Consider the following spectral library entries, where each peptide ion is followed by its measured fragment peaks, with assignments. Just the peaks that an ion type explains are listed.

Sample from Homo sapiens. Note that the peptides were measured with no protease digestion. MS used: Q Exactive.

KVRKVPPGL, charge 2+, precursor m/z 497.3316
132.102	10	y1
286.176	27	y3
383.228	100	y4
403.275	15	b7++
431.784	15	b8++
512.364	13	b4
583.438	24	a5
593.420	8	b5-H2O
611.434	95	b5
708.491	41	b6
How sure: 98%

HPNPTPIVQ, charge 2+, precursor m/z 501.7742
130.050	46	y1-NH3
147.076	74	y1
183.149	5	internal-PI-CO
199.107	2	internal-PT
211.144	5	internal-PI
212.103	6	internal-PN
228.134	2	y2-H2O
229.119	4	y2-NH3
235.118	12	b2
246.145	40	y2
265.129	12	b5-H2O++
274.135	4	b5++
310.213	2	internal-PIV
313.149	3	internal-NPT
322.662	5	b6++
331.151	36	b3-H2O
349.163	6	b3
409.244	4	internal-PTPI
410.202	4	internal-PNPT
456.282	3	y4
529.250	18	b5-H2O
547.262	33	b5
626.302	14	b6-H2O
729.404	26	a7
739.391	37	b7-H2O
757.400	100	b7
828.471	26	a8
838.455	24	b8-H2O
856.466	43	b8
How sure: 99%